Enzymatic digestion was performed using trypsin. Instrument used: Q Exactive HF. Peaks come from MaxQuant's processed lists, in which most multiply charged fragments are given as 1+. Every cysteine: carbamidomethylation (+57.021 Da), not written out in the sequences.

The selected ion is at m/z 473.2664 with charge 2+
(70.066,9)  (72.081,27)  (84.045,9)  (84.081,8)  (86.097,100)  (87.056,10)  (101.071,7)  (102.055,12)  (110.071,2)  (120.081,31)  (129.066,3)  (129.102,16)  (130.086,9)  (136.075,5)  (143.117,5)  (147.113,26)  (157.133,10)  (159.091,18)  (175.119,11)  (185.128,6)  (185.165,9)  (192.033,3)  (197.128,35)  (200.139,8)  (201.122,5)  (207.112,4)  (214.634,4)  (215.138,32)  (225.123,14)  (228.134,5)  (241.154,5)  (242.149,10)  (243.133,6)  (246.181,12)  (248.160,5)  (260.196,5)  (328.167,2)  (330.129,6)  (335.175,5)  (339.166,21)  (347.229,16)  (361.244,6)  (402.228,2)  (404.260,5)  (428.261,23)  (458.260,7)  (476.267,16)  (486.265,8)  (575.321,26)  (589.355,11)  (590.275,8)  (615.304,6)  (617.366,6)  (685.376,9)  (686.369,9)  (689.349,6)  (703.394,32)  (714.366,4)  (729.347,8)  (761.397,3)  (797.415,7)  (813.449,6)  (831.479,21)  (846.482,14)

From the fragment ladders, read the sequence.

Neutral precursor mass: 944.518 Da, from m/z 473.2664 at charge 2+.

y ladder from the C-terminus, baseline water + proton = 19.018:
y1 147.113: +128.095 = K
y2 260.196: +113.083 = L/I
y3 347.229: +87.033 = S
y4 476.267: +129.038 = E
y5 589.355: +113.088 = L/I
y6 703.394: +114.039 = N
Step from the final y ion to the whole peptide (MH+): 242.13 = a gap that fits E + L/I, or K + N (order open)

What the steps support is <242.13>NLESLK; they leave the rest open. I and L are not distinguished.

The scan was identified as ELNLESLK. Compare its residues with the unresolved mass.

The gap of 242.13 is EL, calculated 242.127.
The whole peptide comes to 944.518 Da, against 944.518 measured.

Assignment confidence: 99%
Fragment matches:
* 84.045 = Imm-E-H2O
* 84.081 = Imm-K-NH3
* 86.097 = Imm-L/I
* 87.056 = Imm-N
* 102.055 = a1
* 129.102 = y1-H2O
* 130.086 = y1-NH3
* 147.113 = y1
* 200.139 = internal-LN-CO
* 201.122 = internal-SL
* 215.138 = a2
* 225.123 = b2-H2O
* 228.134 = internal-LN
* 243.133 = b2
* 260.196 = y2
* 339.166 = b3-H2O
* 347.229 = y3
* 458.260 = y4-H2O
* 476.267 = y4
* 589.355 = y5
* 686.369 = y6-NH3
* 703.394 = y6